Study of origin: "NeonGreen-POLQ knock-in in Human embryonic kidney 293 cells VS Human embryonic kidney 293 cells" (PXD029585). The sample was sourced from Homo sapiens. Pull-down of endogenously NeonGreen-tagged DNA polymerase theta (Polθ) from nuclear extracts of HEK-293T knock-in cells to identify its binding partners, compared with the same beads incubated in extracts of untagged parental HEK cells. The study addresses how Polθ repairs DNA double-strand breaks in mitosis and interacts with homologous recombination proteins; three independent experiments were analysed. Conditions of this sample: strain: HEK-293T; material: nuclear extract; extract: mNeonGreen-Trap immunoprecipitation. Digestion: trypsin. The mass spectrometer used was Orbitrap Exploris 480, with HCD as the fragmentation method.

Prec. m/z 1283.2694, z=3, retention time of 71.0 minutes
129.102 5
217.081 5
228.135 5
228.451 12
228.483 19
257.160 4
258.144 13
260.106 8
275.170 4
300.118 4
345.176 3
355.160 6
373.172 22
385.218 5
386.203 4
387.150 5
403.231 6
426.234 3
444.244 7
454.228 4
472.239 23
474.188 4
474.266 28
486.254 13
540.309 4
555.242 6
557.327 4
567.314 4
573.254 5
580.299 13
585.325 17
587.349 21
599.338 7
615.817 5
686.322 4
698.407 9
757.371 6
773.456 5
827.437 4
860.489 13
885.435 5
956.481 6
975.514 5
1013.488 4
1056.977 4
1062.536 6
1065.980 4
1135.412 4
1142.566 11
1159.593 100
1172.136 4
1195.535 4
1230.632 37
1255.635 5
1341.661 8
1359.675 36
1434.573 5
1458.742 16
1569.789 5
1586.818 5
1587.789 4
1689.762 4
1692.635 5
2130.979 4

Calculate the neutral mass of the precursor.
3846.786 Da; that is (m/z − 1.00728) times 3.

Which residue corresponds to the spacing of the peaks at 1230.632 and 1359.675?
That is a gap of 129.043, so it matches glutamate (E) (residue mass 129.043).

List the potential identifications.
VDTGVILEEGELKDDGEDSEMQVEAPSDSSVIAQQK [0.99]

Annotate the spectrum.
275.170 [y2], 403.231 [y3], 474.266 [y4], 587.349 [y5], 773.456 [y7], 860.489 [y8], 975.514 [y9], 1062.536 [y10], 1159.593 [y11], 580.299 [y11^2+], 1230.632 [y12], 615.817 [y12^2+], 1359.675 [y13], 1458.742 [y14], 1586.818 [y15], 373.172 [b4], 472.239 [b5], 585.325 [b6], 698.407 [b7], 827.437 [b8], 956.481 [b9], 1142.566 [b11], 1255.635 [b12], 2130.979 [b20], 1065.980 [b20^2+], 1195.535 [b22^2+], 129.102 [y1-H2O], 257.160 [y2-H2O], 258.144 [y2-NH3], 385.218 [y3-H2O], 386.203 [y3-NH3], 1341.661 [y13-H2O], 1569.789 [y15-NH3], 355.160 [b4-H2O], 454.228 [b5-H2O], 567.314 [b6-H2O], 1056.977 [b20-H2O^2+], 345.176 [a4], 444.244 [a5], 557.327 [a6], 217.081 [int(DT)], 228.135 [int(QV)], 260.106 [int(MQ)], 300.118 [int(PSD)], 387.150 [int(PSDS)], 486.254 [int(ELKD)], 573.254 [int(PSDSSV)]

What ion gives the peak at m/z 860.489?
Ion: y8. m/z: 860.489. Corresponds to the last 8 residues (SSVIAQQK), charge 1+.

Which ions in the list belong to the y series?
y2, y3, y4, y5, y7, y8, y9, y10, y11, y12, y13, y14 and y15.